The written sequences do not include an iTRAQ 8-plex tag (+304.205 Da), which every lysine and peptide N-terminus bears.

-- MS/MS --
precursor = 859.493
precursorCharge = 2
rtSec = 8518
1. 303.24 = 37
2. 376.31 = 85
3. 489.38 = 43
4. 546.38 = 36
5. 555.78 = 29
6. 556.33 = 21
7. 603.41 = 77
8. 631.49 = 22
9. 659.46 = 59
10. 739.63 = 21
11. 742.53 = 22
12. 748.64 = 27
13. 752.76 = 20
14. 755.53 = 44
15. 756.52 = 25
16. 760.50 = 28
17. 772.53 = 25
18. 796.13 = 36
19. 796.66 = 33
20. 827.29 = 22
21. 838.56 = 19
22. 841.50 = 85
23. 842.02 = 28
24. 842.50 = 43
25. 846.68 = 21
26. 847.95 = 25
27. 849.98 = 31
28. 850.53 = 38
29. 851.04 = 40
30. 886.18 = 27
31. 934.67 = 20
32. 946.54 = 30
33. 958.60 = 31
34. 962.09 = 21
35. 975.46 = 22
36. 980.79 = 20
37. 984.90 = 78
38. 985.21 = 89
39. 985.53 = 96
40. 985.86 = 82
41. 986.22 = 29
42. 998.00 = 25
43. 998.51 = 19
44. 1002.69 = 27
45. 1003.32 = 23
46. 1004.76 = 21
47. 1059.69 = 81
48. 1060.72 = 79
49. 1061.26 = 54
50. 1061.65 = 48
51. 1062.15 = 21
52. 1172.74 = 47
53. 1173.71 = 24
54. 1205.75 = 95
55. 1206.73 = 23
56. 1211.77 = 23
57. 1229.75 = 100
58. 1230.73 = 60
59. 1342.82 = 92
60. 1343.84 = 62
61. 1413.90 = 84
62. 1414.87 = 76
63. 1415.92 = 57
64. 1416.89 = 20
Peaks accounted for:
303.24: y3 +AGR
772.53: y7
958.60: y9 +VS
1172.74: y11 +LT
1229.75: y12 +G
1342.82: y13 +L
376.31: b1 +A
489.38: b2 +L
760.50: b5 +GLT
946.54: b7 +VS
1211.77: y12-18
742.53: b5-18
631.49: a4
546.38: b3 or y5
659.46: b4 or y6
1059.69: y10 or b8
850.53: p-18(2+)
1173.71: y11 iso1
1230.73: y12 iso1
1343.84: y13 iso1
Proposed sequence: ALGLTVSLIQDAGR
Certainty: secure, 99%
PTMs: only the fixed ones
Monoisotopic mass: 1717.0041 Da
Explained intensity: 34%
Source protein: Peptidyl-tRNA hydrolase 2, mitochondrial (Ptrh2, F6S1A7)
Location: 137-150
Measured neutral mass: 1716.971 Da
Residues whose order the peaks leave open: L4-T5, V6-S7, L8-D11, A12-R14

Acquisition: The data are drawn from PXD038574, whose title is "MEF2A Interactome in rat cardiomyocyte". The specimen is from Rattus norvegicus. Conditions of this sample: strain: Sprague Dawley; material: primary neonatal cardiomyocytes; treatment: anti-Flag immunoprecipitation; medium: DMEM/F12 with 10% fetal bovine serum; mixed conditions: 3 Flag-MEF2A transfected and 3 non-transfected control IPs. Proteolysis: trypsin. Instrument used: Orbitrap Fusion. Fragmentation used: CID. Fragments were measured at unit resolution, so match them within 0.5 m/z.